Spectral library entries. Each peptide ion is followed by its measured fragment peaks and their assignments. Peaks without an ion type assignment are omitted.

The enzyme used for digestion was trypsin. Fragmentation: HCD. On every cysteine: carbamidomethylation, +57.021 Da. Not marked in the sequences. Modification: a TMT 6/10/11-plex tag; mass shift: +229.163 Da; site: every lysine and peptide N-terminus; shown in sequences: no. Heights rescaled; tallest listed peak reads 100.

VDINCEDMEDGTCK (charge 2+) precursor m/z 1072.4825
230.1689: 100 (cleaved tag);
275.0791: 2 (NC internal);
301.2419: 22 (a1);
329.2367: 20 (b1);
343.1592: 1 (DIN internal);
376.2733: 17 (y1);
404.1210: 1 (NCE internal);
405.1058: 3 (CED internal);
444.2629: 91 (b2);
519.1472: 3 (NCED internal);
529.3508: 6 (a3);
536.3031: 16 (y2);
557.3458: 13 (b3);
637.3503: 6 (y3);
643.3923: 6 (a4);
671.3876: 17 (b4);
676.3600: 4 (y4-H2O);
694.3703: 54 (y4);
791.3867: 1 (y5-H2O);
792.3729: 2 (y5-NH3);
803.4217: 8 (a5);
809.3963: 14 (y5);
831.4167: 6 (b5);
920.4254: 2 (y6-H2O);
932.4614: 4 (a6);
938.4379: 7 (y6);
960.4575: 8 (b6);
1057.4747: 1 (b7-H2O);
1058.4635: 3 (b7-NH3);
1063.9774: 7 (prec-NH3²⁺);
1069.4778: 14 (y7);
1075.4846: 27 (b7);
1166.4927: 1 (y8-H2O);
1167.4803: 2 (y8-NH3);
1184.5054: 6 (y8);
1185.5038: 7 (y8 isotope);
1206.5254: 3 (b8);
1207.5300: 4 (b8 isotope);
1307.5670: 1 (a9);
1308.5775: 1 (a9 isotope);
1313.5444: 3 (y9);
1335.5709: 3 (b9);
1336.5687: 4 (b9 isotope);
1433.5709: 3 (b10-NH3);
1450.5942: 11 (b10);
1451.5957: 16 (b10 isotope);
1473.5763: 3 (y10);
1474.5745: 5 (y10 isotope);
1587.6194: 4 (y11);
1588.6226: 7 (y11 isotope);
1683.6843: 1 (y12-NH3);
1700.7001: 2 (y12);
1798.7133: 1 (y13-NH3);
1815.7281: 2 (y13)
Confidence: 99%

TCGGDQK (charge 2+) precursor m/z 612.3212
133.0420: 2 (Imm-C(cam));
230.1686: 100 (cleaved tag);
303.2207: 15 (a1);
330.1764: 1 (y4-NH3²⁺);
331.2157: 18 (b1);
359.2470: 1 (y1-NH3);
376.2729: 19 (y1);
390.1050: 3 (CGGD internal);
447.2195: 2 (y6²⁺);
463.2497: 6 (a2);
473.2343: 2 (b2-H2O);
486.3214: 4 (y2-H2O);
487.3037: 10 (y2-NH3);
491.2446: 11 (b2);
504.3303: 50 (y2);
520.2713: 3 (a3);
548.2650: 6 (b3);
577.2924: 2 (a4);
601.3438: 2 (y3-H2O);
603.3152: 7 (prec-H2O²⁺);
603.8088: 3 (prec-NH3²⁺);
605.2877: 6 (b4);
619.3560: 6 (y3);
676.3765: 6 (y4);
702.3012: 2 (b5-H2O);
720.3120: 64 (b5);
733.3977: 16 (y5);
820.3742: 5 (a6);
848.3680: 10 (b6);
875.4103: 2 (y6-H2O);
876.4036: 2 (y6-NH3);
893.4270: 21 (y6)
Confidence: 99%